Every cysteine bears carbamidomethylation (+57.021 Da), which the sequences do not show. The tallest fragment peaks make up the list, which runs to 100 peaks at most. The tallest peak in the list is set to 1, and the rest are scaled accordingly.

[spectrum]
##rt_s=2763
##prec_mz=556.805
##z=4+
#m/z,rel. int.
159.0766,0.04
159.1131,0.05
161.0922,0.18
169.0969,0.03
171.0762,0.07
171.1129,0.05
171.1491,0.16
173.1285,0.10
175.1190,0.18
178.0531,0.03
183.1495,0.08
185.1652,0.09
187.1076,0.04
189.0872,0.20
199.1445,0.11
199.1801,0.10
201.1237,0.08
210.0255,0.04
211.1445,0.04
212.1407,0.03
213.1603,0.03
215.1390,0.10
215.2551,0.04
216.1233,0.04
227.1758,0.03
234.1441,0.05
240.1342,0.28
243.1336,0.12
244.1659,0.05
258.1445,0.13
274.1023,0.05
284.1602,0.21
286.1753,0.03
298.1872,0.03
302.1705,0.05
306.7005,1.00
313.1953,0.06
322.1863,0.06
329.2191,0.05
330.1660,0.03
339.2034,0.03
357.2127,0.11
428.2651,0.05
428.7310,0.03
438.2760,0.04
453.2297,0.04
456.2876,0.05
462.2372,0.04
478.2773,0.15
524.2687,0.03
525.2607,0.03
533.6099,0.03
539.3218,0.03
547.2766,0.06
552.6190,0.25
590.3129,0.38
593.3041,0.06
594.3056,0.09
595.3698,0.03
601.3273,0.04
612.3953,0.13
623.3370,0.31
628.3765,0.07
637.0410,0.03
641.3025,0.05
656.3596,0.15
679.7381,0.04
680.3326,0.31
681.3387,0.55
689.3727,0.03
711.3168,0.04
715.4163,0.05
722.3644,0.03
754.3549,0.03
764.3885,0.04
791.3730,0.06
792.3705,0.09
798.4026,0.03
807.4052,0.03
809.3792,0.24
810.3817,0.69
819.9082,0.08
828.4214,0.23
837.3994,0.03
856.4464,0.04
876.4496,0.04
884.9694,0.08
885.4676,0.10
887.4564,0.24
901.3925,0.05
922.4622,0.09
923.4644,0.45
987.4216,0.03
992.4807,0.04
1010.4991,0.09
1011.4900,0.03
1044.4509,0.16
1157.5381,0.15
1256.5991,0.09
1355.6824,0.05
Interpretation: ASVVVIGATNRPNSMDPALRR (confidence 90%)
Formula: C93H162N32O29S
Cleavages seen: 9 of 20
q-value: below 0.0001
Protein match: Uncharacterized protein (Esi_0010_0010, D8LBW0)
Taxon: Ectocarpus siliculosus
Stretches of unproven order: A1-S2, T9-D16, P17-R20
Interpreted peaks:
| m/z | ion |
|---|---|
| 159.08 | b2 |
| 175.12 | y1 |
| 240.13 | b3-18 |
| 258.14 | b3 |
| 286.18 | internal SVV |
| 298.19 | y5-17^2 |
| 306.70 | y5^2 |
| 329.22 | a4 |
| 339.20 | b4-18 |
| 357.21 | b4 |
| 438.28 | b5-18 |
| 456.29 | b5 |
| 533.61 | y14^3 |
| 552.62 | y15^3 |
| 590.31 | y16^3 |
| 595.37 | y5-17 |
| 612.40 | y5 |
| 623.34 | y17^3 |
| 656.36 | y18^3 |
| 689.37 | y19^3 |
| 764.39 | y13^2 |
| 798.40 | b16-17^2 |
| 819.91 | y15-17^2 |
| 828.42 | y15^2 |
| 876.45 | y16-17^2 |
| 884.97 | y16^2 |
| 885.47 | y16^2 iso1 |
Another precursor seems to contribute: TSLESDGVFR, charge 2, m/z 555.78; its peaks: b2 189.09, b3 302.17, y2 322.19, y4 478.28, y5 593.30, y6 680.33, y7 809.38, y8 922.46

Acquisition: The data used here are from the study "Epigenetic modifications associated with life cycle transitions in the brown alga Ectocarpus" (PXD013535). Species: Ectocarpus siliculosus. Sample details: strain: Ec32; material: histones from isolated nuclei; extract: acid-extracted histones, SDS-PAGE gel band, protease digest. The sample was digested using trypsin. Instrument: Q Exactive HF-X (fragmentation by HCD).